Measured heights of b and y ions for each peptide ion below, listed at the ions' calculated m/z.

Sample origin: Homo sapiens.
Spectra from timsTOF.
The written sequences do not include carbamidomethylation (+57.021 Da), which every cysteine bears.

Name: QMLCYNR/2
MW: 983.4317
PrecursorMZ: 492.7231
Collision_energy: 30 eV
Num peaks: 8
260.1064 11 b2
289.1619 23 y2
452.2252 27 y3
612.2559 100 y4
696.2844 17 b5
725.3399 52 y5
810.3273 11 b6
856.3804 21 y6

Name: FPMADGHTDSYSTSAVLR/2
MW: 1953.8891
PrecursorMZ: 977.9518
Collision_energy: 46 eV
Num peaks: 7
545.3406 100 y5
562.2330 73 b5
646.3882 50 y6
733.4203 42 y7
756.3134 75 b7
1059.4200 44 b10
1336.6492 28 y12

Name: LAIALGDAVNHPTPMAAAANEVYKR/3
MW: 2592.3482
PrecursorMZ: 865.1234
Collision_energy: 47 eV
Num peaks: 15
298.2125 57 b3
369.2496 80 b4
482.3337 83 b5
660.8401 69 y12^2
694.3882 63 y5
808.4312 48 y6
828.4197 100 y15^2
950.5054 25 y8
970.4940 91 y18^2
1021.5425 72 y9
1056.5182 62 y20^2
1064.5464 53 b22^2
1148.5787 52 y22^2
1205.1208 59 y23^2
1320.6729 33 y12

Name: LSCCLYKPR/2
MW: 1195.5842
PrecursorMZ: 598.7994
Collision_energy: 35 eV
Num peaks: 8
272.1717 74 y2
400.2667 62 y3
563.3300 100 y4
676.4141 53 y5
797.3320 74 b6
836.4447 100 y6
996.4753 28 y7
1083.5074 10 y8

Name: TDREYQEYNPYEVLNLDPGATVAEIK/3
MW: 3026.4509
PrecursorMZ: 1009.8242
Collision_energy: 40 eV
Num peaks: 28
260.1969 40 y2
389.2395 31 y3
460.2766 19 y4
559.3450 26 y5
600.2518 58 b9^2
614.3326 29 y12^2
648.7782 31 b10^2
660.3926 20 y6
720.4089 12 y14^2
730.3099 30 b11^2
788.4512 21 y8
793.3475 28 b6
794.8312 42 b12^2
844.3654 23 b13^2
885.5040 100 y9
900.9074 35 b14^2
914.9882 32 y17^2
957.9288 41 b15^2
1000.5309 52 y10
1014.4709 37 b16^2
1071.9844 21 b17^2
1085.4535 9 b8
1113.6150 38 y11
1149.0215 22 b19^2
1199.4963 12 b9
1227.6580 4 y12
1235.0638 16 b21^2
1439.8104 24 y14

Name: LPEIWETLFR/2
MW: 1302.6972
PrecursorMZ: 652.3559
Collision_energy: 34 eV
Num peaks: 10
211.1441 71 b2
322.1874 33 y2
340.1867 100 b3
453.2708 97 b4
536.3191 42 y4
665.3617 51 y5
851.4410 37 y6
964.5251 41 y7
1093.5676 32 y8
1190.6205 18 y9

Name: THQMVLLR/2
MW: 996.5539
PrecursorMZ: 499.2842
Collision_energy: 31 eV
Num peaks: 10
239.1139 42 b2
367.1725 30 b3
401.2871 21 y3
498.2129 27 b4
500.3555 16 y4
597.2814 26 b5
631.3960 68 y5
710.3654 20 b6
759.4545 100 y6
823.4495 8 b7